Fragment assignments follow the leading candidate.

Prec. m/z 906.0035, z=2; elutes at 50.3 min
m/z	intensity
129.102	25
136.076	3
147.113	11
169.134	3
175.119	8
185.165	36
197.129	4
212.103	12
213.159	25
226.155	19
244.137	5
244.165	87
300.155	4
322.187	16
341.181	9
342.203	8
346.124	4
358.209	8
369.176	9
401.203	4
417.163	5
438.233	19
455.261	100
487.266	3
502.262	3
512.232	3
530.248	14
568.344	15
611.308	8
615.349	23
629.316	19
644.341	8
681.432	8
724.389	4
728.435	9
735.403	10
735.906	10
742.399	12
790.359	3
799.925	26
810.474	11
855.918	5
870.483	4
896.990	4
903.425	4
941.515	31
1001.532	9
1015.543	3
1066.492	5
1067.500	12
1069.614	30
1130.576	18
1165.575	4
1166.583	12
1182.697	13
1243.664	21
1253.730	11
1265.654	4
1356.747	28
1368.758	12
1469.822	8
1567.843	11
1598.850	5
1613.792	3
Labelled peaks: y1 = 147.113, y2 = 244.165, y3 = 358.209, y4 = 455.261, y5 = 568.344, y6 = 681.432, y7 = 810.474, y13 = 1469.822, y13^2+ = 735.403, y14 = 1598.850, y14^2+ = 799.925, b2 = 213.159, b3 = 342.203, b9 = 1001.532, b10 = 1130.576, b11 = 1243.664, b12 = 1356.747, b14 = 1567.843, y1-H2O = 129.102, y2-H2O = 226.155, y3-NH3 = 341.181, y4-NH3 = 438.233, a2 = 185.165, precursor-H2O^2+ = 896.990, int PN = 212.103, int VEA = 300.155, y13^2+ iso1 = 735.906
Likeliest peptide: LVEAEALKM(+15.99)EIIPNPK (firm)
PTMs: oxidation on M9; Elemental formula: C81H139N19O25S; Explained intensity: 63%; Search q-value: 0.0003; Measured neutral mass: 1809.992 Da

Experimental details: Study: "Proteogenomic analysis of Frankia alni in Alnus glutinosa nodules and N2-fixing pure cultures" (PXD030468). Sample conditions: organism: Frankia alni; strain: ACN14a. The protein sample was treated with trypsin for digestion. Acquisition was done on Q Exactive HF.